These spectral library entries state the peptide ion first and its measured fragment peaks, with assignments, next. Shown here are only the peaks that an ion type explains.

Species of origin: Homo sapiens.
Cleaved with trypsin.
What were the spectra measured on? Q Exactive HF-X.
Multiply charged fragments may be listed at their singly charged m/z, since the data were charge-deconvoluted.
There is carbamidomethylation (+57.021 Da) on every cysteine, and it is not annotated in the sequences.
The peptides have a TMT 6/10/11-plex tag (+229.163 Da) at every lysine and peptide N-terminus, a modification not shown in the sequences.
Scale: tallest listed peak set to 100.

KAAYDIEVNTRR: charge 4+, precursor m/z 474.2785
102.055 9 imm E
112.087 8 imm R-NH3
136.076 34 imm Y
175.119 32 y1
230.171 83 whole tag
444.257 9 y7²⁺
529.286 11 y4-NH3
559.435 9 a1
587.430 5 b1
628.355 7 y5-NH3
630.473 4 a2
645.381 22 y5
658.467 5 b2
701.510 5 a3
729.504 13 b3
1007.596 100 b5
1120.681 10 b6
1249.724 14 b7
How sure: very high

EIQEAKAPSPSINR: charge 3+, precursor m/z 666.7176
102.055 5 imm E
158.093 4 y1-NH3
175.119 17 y1
230.171 100 whole tag
272.136 4 y2-NH3
331.219 12 a1
359.214 14 b1
472.298 6 b2
586.333 5 y5
729.401 6 b4
770.417 17 y7
841.455 8 y8
1129.702 5 a6
1157.696 16 b6
1198.707 4 y9
1200.735 5 a7
1228.734 12 b7
1269.752 6 y10
1412.820 8 b9
1639.937 6 y13
How sure: very high

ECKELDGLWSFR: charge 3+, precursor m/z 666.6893
102.055 4 imm E
112.087 8 imm R-NH3
120.081 28 imm F
158.093 17 y1-NH3
159.092 40 imm W
175.119 78 y1
230.171 100 whole tag
305.162 8 y2-NH3
322.188 6 y2
331.219 6 a1
359.214 11 b1
409.220 5 y3
595.300 5 y4
765.407 54 y6
880.434 5 y7
1005.546 14 b4
1122.558 4 y9
1233.658 36 b6
1290.680 30 b7
1375.769 17 a8
1403.766 19 b8
How sure: very high